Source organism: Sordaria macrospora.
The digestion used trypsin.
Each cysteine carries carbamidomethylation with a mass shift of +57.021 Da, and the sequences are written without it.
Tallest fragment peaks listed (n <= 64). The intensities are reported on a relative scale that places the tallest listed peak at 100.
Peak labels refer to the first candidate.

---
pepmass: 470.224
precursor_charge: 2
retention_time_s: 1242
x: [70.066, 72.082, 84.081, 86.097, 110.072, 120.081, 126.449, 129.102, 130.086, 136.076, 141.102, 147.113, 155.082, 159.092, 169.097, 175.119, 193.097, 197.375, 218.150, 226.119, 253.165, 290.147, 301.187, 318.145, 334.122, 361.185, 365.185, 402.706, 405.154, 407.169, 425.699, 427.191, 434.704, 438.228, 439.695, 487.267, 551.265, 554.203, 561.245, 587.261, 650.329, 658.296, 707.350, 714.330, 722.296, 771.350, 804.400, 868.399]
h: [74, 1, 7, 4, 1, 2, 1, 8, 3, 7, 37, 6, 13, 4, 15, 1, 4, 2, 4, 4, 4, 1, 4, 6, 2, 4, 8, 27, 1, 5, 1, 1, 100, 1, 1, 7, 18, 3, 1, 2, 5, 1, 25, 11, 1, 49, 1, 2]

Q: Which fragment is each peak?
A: 147.11 y(1) +K; 218.15 y(2) +A; 365.19 y(3) +M[Oxidation]; 551.27 y(4) +W; 714.33 y(5) +Y; 771.35 y(6) +G; 868.40 y(7) +P; 434.70 y(7) 2+; 169.10 b(2) +AP; 226.12 b(3) +G; 722.30 b(6) +YWM[Oxidation]; 129.10 y(1)-H2O; 130.09 y(1)-NH3; 301.19 y(3)-CH4SO; 487.27 y(4)-CH4SO; 650.33 y(5)-CH4SO; 707.35 y(6)-CH4SO; 804.40 y(7)-CH4SO; 402.71 y(7)-CH4SO 2+; 658.30 b(6)-CH4SO; 141.10 a(2); 438.23 parent-CH4SO 2+; 155.08 internal-PG; 318.15 internal-PGY; 334.12 internal-WM[Oxidation]; 407.17 internal-GYW; 554.20 internal-GYWM[Oxidation]; 70.07 imm. P; 84.08 imm. K-NH3; 136.08 imm. Y; 159.09 imm. W

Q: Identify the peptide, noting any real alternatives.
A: {"APGYWM[Oxidation]AK": 0.99}